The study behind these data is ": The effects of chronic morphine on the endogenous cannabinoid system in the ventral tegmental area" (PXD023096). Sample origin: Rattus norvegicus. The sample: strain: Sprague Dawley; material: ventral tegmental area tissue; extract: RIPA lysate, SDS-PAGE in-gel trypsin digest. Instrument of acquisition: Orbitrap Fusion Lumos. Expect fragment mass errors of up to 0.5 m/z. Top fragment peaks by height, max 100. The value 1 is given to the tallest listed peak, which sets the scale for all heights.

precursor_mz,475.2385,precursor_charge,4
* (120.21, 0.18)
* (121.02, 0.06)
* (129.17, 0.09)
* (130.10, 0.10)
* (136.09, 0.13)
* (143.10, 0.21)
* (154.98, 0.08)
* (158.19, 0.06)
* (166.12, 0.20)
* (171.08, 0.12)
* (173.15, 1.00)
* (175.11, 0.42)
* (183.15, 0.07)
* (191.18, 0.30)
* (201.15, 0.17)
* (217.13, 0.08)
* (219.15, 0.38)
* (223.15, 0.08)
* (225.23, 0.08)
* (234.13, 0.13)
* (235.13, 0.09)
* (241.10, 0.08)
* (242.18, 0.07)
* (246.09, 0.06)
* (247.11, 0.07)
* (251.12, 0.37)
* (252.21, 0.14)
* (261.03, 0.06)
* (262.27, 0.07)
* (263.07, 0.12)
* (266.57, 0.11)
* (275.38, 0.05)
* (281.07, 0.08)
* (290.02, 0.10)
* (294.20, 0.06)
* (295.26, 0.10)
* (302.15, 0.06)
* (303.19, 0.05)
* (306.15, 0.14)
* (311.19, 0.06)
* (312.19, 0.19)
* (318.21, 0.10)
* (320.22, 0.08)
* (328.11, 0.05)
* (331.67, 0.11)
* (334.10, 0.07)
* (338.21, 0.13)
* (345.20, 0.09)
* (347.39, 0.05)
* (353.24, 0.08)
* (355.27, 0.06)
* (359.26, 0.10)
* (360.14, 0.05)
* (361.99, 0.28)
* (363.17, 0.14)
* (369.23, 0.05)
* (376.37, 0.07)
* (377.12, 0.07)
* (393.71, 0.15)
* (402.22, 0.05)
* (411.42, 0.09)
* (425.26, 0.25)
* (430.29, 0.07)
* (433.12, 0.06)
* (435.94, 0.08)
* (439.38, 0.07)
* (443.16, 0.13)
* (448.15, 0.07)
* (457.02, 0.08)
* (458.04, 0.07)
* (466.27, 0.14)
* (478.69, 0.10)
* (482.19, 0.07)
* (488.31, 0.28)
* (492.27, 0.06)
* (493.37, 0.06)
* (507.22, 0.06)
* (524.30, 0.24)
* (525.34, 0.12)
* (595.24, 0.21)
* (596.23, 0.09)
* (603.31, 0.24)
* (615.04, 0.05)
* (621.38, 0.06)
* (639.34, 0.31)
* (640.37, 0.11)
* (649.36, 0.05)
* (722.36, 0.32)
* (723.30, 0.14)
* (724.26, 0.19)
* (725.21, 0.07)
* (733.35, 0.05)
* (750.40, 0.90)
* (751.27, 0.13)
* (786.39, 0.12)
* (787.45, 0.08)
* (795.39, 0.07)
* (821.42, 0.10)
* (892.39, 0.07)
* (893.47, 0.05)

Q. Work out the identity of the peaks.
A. 175.11 [y1 +R], 312.19 [y2 +H], 425.26 [y3 +L], 524.30 [y4 +V], 639.34 [y5 +D], 786.39 [y6 +M[+15.9949]], 393.71 [y6^2+], 478.69 [y8^2+ +AV], 251.12 [b2 +IH], 338.21 [b3 +S], 466.27 [b4 +Q], 595.24 [b5 +E], 724.26 [b6 +E], 795.39 [b7 +A], 294.20 [y2-H2O], 223.15 [a2], 120.21 [imm(F)], 596.23 [b5 M+1], 640.37 [y5 M+1], 725.21 [b6 M+1], 787.45 [y6 M+1]

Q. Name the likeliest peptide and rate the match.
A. IHSQEEAFAVM[+15.9949]DVLHR
ID confidence: 0.99

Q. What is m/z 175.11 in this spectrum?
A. m/z 175.11, ion y1, the last residue (R), charge 1+.